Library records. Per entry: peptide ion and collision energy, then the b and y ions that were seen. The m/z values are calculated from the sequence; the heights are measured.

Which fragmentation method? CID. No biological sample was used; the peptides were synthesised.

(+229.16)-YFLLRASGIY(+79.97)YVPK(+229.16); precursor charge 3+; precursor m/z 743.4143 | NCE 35
376.276 <100> y1
393.234 <40> b1
461.789 <360> b5^2+
473.328 <999> y2
489.749 <10> y5^2+
497.308 <170> b6^2+
540.302 <270> b2
569.335 <160> b8^2+
572.397 <70> y3
625.877 <180> b9^2+
653.386 <130> b3
731.886 <270> y10^2+
735.460 <50> y4
747.391 <100> b10^2+
766.470 <90> b4
788.429 <80> y11^2+
828.923 <480> b11^2+
844.971 <50> y12^2+
878.457 <679> b12^2+
918.505 <130> y13^2+
922.571 <20> b5
978.490 <140> y5
993.608 <20> b6
1080.640 <20> b7
1091.574 <70> y6
1137.662 <20> b8
1148.595 <100> y7
1235.627 <40> y8
1250.746 <10> b9
1306.665 <30> y9
1755.907 <40> b12

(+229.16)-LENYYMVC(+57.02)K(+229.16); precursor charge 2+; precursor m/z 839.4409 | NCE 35
343.254 <549> b1
376.276 <929> y1
383.711 <10> y4^2+
472.297 <569> b2
536.306 <999> y2
546.775 <50> y6^2+
586.340 <559> b3
635.375 <669> y3
668.317 <50> y8^2+
749.403 <829> b4
766.415 <859> y4
912.466 <759> b5
929.479 <909> y5
1043.507 <809> b6
1092.542 <400> y6
1142.575 <619> b7
1206.585 <819> y7
1302.606 <509> b8
1335.627 <539> y8

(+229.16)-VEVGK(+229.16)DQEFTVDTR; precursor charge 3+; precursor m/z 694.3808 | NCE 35
276.167 <260> y2
329.239 <10> b1
458.281 <30> b2
543.832 <170> b6^2+
607.861 <20> b7^2+
672.382 <60> b8^2+
738.378 <20> y6
745.916 <30> b9^2+
762.896 <10> y11^2+
796.440 <30> b10^2+
812.431 <30> y12^2+
845.974 <20> b11^2+
867.421 <10> y7
876.952 <20> y13^2+
903.488 <999> b12^2+
954.012 <20> b13^2+
995.479 <40> y8
1086.656 <10> b6

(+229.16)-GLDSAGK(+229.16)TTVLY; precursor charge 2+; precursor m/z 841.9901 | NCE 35
287.192 <20> b1
400.276 <40> b2
515.303 <460> b3
544.329 <70> b7^2+
594.853 <80> b8^2+
602.335 <30> b4
645.377 <380> b9^2+
673.372 <130> b5
694.911 <889> b10^2+
730.393 <20> b6
751.453 <999> b11^2+
953.587 <20> y6
1010.608 <60> y7
1081.646 <30> y8
1087.651 <10> b7
1168.677 <330> y9
1283.704 <40> y10

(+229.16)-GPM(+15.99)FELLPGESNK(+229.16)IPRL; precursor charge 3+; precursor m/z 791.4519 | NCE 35
528.840 <500> y7^2+
670.398 <999> y10^2+
726.940 <500> y11^2+
920.475 <250> b6
969.641 <500> y6
995.056 <250> y15^2+
1033.559 <250> b7
1339.790 <749> y10

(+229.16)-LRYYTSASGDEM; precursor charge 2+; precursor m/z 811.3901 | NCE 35
499.355 <10> b2
507.285 <20> b6^2+
542.803 <20> b7^2+
586.319 <50> b8^2+
614.830 <30> b9^2+
662.419 <10> b3
672.343 <999> b10^2+
736.865 <310> b11^2+
797.298 <10> y8
825.482 <20> b4
926.530 <20> b5
1013.562 <10> b6
1084.599 <40> b7
1171.631 <20> b8
1228.652 <10> b9
1343.679 <20> b10

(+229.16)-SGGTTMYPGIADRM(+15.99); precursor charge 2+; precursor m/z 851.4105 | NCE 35
322.154 <154> y2
431.245 <77> b3
532.293 <154> b4
633.341 <154> b5
764.381 <615> b6
768.888 <999> b13^2+
775.377 <538> y7
927.444 <922> b7
938.440 <154> y8
1170.528 <77> y10
1194.603 <230> b10
1265.640 <77> b11
1380.667 <615> b12

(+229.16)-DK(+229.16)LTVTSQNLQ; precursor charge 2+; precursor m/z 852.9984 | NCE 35
345.197 <60> b1
508.331 <40> b5^2+
558.855 <50> b6^2+
602.371 <30> b7^2+
666.400 <170> b8^2+
690.342 <10> y6
702.455 <30> b2
723.422 <999> b9^2+
779.964 <779> b10^2+
789.410 <20> y7
815.539 <50> b3
916.587 <40> b4
1015.655 <110> b5
1116.703 <60> b6
1203.735 <30> b7
1331.793 <40> b8
1360.800 <60> y10
1445.836 <20> b9
1558.921 <10> b10

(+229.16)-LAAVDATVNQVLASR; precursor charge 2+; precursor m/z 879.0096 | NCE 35
333.188 <30> y3
343.254 <270> b1
414.291 <320> b2
446.272 <80> y4
485.328 <430> b3
545.341 <40> y5
584.397 <320> b4
587.315 <10> y11^2+
673.399 <50> y6
699.424 <989> b5
770.461 <210> b6
787.442 <190> y7
871.509 <130> b7
886.510 <140> y8
970.577 <110> b8
987.558 <160> y9
1058.595 <999> y10
1084.620 <70> b9
1173.622 <500> y11
1212.679 <70> b10
1272.691 <290> y12
1311.747 <80> b11
1343.728 <320> y13
1414.765 <400> y14
1424.831 <70> b12
1495.868 <30> b13
1582.900 <70> b14

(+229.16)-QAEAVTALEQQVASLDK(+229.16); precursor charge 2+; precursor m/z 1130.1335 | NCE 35
358.229 <140> b1
376.276 <659> y1
429.266 <160> b2
491.303 <250> y2
558.308 <659> b3
559.324 <140> y8^2+
604.387 <140> y3
629.346 <759> b4
691.419 <539> y4
728.414 <999> b5
762.456 <709> y5
829.462 <460> b6
861.524 <380> y6
900.499 <679> b7
989.583 <300> y7
1013.583 <659> b8
1117.641 <380> y8
1142.625 <450> b9
1246.684 <659> y9
1270.684 <330> b10
1359.768 <599> y10
1398.743 <390> b11
1430.805 <490> y11
1497.811 <400> b12
1531.853 <759> y12
1568.848 <420> b13
1630.921 <240> y13
1655.880 <130> b14
1701.958 <270> y14
1768.964 <30> b15
1831.001 <90> y15
1883.991 <500> b16
1902.038 <150> y16

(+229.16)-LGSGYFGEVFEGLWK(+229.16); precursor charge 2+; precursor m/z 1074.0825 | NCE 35
343.254 <230> b1
376.276 <615> y1
400.276 <154> b2
487.308 <230> b3
544.329 <230> b4
562.355 <768> y2
675.439 <230> y3
707.393 <384> b5
732.461 <999> y4
830.932 <307> y12^2+
854.461 <461> b6
861.503 <384> y5
911.482 <154> b7
1008.572 <845> y6
1040.525 <999> b8
1107.640 <384> y7
1139.593 <461> b9
1236.683 <154> y8
1286.662 <230> b10
1293.704 <615> y9
1415.704 <538> b11
1440.772 <461> y10
1472.726 <230> b12
1585.810 <307> b13
1603.836 <154> y11
1660.857 <154> y12
1747.889 <77> y13
1771.889 <230> b14
1804.911 <230> y14

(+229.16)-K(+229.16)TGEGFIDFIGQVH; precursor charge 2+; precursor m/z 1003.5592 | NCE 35
440.225 <50> y4
553.309 <20> y5
587.428 <40> b1
596.361 <30> b7^2+
653.874 <390> b8^2+
688.476 <10> b2
700.378 <150> y6
727.408 <190> b9^2+
745.497 <10> b3
783.950 <300> b10^2+
812.461 <160> b11^2+
815.405 <50> y7
874.540 <100> b4
876.490 <999> b12^2+
926.024 <559> b13^2+
928.489 <20> y8
931.561 <20> b5
1078.630 <60> b6
1132.579 <40> y10
1191.714 <80> b7
1306.741 <380> b8
1318.643 <10> y12
1419.690 <20> y13
1453.809 <70> b9
1566.893 <120> b10
1623.915 <40> b11
1751.973 <60> b12
1851.042 <80> b13